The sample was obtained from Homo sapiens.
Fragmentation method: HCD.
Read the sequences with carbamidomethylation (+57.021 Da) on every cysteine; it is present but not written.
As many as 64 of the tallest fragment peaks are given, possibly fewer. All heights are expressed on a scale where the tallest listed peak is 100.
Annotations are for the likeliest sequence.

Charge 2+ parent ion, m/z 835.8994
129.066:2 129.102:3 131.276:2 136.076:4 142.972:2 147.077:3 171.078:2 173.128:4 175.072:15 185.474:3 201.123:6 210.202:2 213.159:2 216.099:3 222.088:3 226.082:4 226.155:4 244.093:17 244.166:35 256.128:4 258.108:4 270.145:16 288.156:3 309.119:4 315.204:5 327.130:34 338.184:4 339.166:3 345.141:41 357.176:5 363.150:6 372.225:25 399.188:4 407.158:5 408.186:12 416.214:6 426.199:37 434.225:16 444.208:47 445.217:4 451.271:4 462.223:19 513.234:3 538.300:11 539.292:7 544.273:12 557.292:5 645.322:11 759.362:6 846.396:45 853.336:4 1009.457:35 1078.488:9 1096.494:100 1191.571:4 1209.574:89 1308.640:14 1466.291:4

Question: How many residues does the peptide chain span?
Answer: 17 residues.

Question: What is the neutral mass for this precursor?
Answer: The m/z less the proton mass (1.00728), all multiplied by 2, is 1669.784 Da.

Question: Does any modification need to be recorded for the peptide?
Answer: No, there is none to report.

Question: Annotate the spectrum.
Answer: 244.166 [y(2)], 315.204 [y(3)], 372.225 [y(4)], 544.273 [y(6)], 645.322 [y(7)], 759.362 [y(8)], 846.396 [y(9)], 1009.457 [y(10)], 1096.494 [y(11)], 1209.574 [y(12)], 1308.640 [y(13)], 175.072 [b(2)], 363.150 [b(4)], 462.223 [b(5)], 129.102 [y(1)-18], 226.155 [y(2)-18], 1078.488 [y(11)-18], 1191.571 [y(12)-18], 244.093 [b(3)-18], 345.141 [b(4)-18], 444.208 [b(5)-18], 557.292 [b(6)-18], 147.077 [a(2)], 434.225 [a(5)], 129.066 [internal GA], 173.128 [internal TV-28], 201.123 [internal TV], 213.159 [internal VI], 216.099 [internal NT], 270.145 [internal STV-18], 288.156 [internal STV], 136.076 [Y immonium]

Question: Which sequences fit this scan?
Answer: SSSTVISYSNTGDGAPK
Confidence: 0.99